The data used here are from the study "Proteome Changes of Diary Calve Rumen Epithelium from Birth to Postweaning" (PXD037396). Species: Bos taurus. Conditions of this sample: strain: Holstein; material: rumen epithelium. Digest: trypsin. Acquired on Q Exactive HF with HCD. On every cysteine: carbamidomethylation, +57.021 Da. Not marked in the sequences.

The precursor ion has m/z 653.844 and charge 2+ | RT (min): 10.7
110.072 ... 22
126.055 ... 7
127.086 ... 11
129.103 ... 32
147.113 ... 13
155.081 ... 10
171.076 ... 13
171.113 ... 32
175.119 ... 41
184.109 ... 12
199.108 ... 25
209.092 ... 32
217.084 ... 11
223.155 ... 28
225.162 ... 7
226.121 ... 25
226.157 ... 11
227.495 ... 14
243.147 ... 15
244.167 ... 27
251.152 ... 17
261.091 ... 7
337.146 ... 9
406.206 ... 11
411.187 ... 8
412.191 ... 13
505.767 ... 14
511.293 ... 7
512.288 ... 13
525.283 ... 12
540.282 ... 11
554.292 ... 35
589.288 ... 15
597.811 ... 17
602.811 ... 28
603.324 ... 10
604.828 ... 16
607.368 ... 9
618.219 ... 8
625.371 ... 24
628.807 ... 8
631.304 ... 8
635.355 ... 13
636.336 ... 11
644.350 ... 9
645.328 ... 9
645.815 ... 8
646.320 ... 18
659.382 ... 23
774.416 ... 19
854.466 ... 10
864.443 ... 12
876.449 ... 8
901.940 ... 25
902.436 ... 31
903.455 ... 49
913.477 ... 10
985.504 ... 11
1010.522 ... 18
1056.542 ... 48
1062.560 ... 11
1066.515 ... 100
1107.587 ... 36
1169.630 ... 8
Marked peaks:
- 110.072: immonium H
- 175.119: y1
- 223.155: a2
- 251.152: b2
- 645.328: precursor-NH3^2+
- 985.504: y10
- 1056.542: y11
- 1169.630: y12
Match: HIASVQGSAPSPR, probability 0.90
Mods: none | Monoisotopic mass: 1305.6789 Da | Matched intensity: 16% | Bonds covered: 4 of 12 | From protein: E3 SUMO-protein ligase RanBP2 (RANBP2, A0A3Q1LLS4) | Protein positions: 93-105 | Taxon: Bos taurus